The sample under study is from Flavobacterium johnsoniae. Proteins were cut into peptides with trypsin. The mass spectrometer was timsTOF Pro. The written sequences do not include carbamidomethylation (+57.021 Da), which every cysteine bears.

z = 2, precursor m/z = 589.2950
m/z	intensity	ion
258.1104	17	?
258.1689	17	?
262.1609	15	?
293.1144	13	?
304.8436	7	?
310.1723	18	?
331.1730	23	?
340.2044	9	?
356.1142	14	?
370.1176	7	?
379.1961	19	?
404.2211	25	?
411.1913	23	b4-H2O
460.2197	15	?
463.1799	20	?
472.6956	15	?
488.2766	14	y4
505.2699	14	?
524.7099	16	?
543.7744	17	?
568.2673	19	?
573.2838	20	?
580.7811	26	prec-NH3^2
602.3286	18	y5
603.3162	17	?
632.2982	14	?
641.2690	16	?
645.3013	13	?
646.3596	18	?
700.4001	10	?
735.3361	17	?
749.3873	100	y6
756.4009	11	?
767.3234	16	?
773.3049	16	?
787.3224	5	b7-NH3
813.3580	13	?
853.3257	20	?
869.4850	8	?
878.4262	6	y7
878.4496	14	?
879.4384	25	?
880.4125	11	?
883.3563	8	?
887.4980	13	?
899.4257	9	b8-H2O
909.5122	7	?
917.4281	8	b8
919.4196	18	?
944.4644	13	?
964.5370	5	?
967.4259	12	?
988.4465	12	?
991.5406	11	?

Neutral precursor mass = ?
A neutral mass of 1176.575 Da follows from (m/z − 1.00728) × 2.

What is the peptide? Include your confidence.
GELEFNNINK
Probability correct: 0.99
Also possible: none

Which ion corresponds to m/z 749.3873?
The annotation at m/z 749.3873 is y6, which stands for the last 6 residues (FNNINK), charge 1+.

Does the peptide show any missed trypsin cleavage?
No site was missed.

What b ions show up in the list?
b8.